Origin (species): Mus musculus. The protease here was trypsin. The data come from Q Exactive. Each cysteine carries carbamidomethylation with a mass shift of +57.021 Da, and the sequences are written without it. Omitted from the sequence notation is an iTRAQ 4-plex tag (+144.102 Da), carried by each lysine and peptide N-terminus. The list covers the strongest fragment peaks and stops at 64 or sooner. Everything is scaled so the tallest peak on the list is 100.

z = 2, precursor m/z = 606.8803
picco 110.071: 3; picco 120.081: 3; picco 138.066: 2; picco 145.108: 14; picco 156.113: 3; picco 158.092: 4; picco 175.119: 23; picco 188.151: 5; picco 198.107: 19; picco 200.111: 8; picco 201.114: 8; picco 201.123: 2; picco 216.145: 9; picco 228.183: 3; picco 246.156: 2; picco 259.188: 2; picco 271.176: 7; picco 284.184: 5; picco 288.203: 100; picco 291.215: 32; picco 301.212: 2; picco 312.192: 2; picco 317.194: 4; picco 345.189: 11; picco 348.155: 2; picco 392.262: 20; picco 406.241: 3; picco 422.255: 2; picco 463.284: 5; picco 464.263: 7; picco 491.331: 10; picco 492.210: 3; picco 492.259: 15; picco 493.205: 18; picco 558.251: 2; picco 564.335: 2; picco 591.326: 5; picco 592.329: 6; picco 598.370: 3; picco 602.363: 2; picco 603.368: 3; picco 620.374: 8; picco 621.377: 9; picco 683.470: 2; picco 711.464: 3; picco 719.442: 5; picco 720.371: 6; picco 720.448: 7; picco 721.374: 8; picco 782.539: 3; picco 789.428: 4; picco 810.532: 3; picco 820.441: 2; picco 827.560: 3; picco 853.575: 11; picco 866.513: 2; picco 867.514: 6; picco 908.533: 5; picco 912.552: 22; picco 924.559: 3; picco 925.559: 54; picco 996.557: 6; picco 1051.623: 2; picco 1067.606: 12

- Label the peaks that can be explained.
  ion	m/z
y1	175.119
y2	288.203
y8	912.552
b1	301.212
b5	711.464
b6	810.532
b7	925.559
b7++	463.284
y1-NH3	158.092
y2-NH3	271.176
b7-NH3	908.533
a5	683.470
a6	782.539
precursor-NH3++	598.370
internal TV	201.123
internal PLT	312.192
tag ion	145.108

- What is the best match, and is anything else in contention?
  {"RPLTVVDIR": "near certain"}

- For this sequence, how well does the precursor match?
  By calculation the m/z is 606.8809, which means an error of -0.9 ppm.

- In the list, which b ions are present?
  b1, b5, b6 and b7.

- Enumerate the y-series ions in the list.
  y1, y2 and y8.